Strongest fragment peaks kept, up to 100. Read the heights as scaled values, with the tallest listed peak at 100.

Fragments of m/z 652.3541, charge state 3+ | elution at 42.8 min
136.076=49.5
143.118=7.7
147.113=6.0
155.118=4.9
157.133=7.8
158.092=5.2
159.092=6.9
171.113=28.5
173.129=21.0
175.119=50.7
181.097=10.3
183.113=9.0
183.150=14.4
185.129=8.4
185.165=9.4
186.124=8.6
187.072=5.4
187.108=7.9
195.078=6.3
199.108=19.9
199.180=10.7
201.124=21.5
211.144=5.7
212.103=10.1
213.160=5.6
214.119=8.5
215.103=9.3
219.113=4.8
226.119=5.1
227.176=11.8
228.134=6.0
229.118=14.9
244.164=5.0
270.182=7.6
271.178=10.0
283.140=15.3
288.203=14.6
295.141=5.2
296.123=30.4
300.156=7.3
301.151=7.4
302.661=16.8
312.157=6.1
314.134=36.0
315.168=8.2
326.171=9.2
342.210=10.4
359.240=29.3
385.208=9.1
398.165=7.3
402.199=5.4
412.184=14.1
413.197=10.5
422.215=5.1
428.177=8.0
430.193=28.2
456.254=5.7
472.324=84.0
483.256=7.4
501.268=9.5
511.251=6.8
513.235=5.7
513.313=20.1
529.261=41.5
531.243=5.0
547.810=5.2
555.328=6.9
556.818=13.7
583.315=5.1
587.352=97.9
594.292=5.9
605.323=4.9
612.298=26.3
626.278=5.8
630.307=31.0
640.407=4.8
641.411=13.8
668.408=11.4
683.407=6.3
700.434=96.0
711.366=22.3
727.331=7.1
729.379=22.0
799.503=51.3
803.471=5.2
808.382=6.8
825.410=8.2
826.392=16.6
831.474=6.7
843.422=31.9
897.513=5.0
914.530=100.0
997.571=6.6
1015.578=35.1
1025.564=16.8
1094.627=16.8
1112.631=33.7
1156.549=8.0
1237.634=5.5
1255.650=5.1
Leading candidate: DGKEVTVNPTDVLDIALR, very high, 99%
Calculated monoisotopic mass: 1954.0371 Da | Precursor error: +1.7 ppm | Share of listed intensity explained: 77% | Source protein: Zinc phosphodiesterase elac protein 1 (EmuJ_000149350, A0A087VZW8) | Position in protein: 176-193
Peaks accounted for: y1 at 175.119; y2 at 288.203; y3 at 359.240; y4 at 472.324; y5 at 587.352; y6 at 700.434; y7 at 799.503; y8 at 914.530; y9 at 1015.578; y10 at 1112.631; y10²⁺ at 556.818; b3 at 301.151; b4 at 430.193; b5 at 529.261; b6 at 630.307; b7 at 729.379; b8 at 843.422; b8²⁺ at 422.215; b11 at 1156.549; y1-NH3 at 158.092; y2-NH3 at 271.178; y3-NH3 at 342.210; y6-NH3 at 683.407; y9-H2O at 997.571; y10-H2O at 1094.627; y10-H2O²⁺ at 547.810; y11-NH3²⁺ at 605.323; b3-H2O at 283.140; b4-H2O at 412.184; b5-H2O at 511.251; b6-H2O at 612.298; b7-H2O at 711.366; b8-H2O at 825.410; b8-NH3 at 826.392; a4 at 402.199; a5 at 501.268; internal IA-CO at 157.133; internal PT-CO at 171.113; internal VT-CO at 173.129; internal PT-H2O at 181.097; internal VT-H2O at 183.113; internal IA at 185.129; internal VL-CO at 185.165; internal GK at 186.124; internal DV-CO at 187.108; internal PT at 199.108; internal VT at 201.124; internal NP at 212.103; internal VL at 213.160; internal VN at 214.119; internal DV at 215.103; internal EV at 229.118; internal PTD-H2O at 296.123; internal DIA at 300.156; internal PTD at 314.134; internal GKE at 315.168; internal NPTD at 428.177

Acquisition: Sample organism: Echinococcus multilocularis. Recorded for this sample: material: metacestode vesicle tissue; method: nanoLC C18, Q Exactive, data-dependent label-free. The sample was digested using trypsin. Method used for fragmentation: HCD.